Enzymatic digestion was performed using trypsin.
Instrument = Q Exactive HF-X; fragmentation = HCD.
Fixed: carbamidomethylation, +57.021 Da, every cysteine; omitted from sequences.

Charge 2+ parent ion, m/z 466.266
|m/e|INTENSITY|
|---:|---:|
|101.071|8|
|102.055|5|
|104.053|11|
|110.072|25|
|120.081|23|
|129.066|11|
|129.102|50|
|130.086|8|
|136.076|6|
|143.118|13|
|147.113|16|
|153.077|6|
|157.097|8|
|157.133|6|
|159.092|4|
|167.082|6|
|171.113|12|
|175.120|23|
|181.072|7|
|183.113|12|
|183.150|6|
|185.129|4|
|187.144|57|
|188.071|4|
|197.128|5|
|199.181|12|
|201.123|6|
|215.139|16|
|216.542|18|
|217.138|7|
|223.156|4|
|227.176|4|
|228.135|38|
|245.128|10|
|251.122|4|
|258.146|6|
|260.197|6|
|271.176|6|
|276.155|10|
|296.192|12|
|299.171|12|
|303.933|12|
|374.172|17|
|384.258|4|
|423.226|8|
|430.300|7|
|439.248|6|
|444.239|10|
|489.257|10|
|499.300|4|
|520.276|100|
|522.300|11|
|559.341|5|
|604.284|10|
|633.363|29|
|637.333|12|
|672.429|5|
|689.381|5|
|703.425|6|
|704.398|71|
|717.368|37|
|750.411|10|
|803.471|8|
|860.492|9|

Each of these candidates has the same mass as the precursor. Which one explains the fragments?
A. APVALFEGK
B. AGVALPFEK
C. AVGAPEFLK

Which one? B, AGVALPFEK.

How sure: 0.99
Assignments:
mz,ion
101.071,a2
102.055,immonium E
120.081,immonium F
129.066,b2
129.102,y1-18
130.086,y1-17
147.113,y1
228.135,b3
258.146,y2-18
271.176,a4
276.155,y2
299.171,b4
374.172,int PFE
423.226,y3
520.276,y4
633.363,y5
704.398,y6
803.471,y7
860.492,y8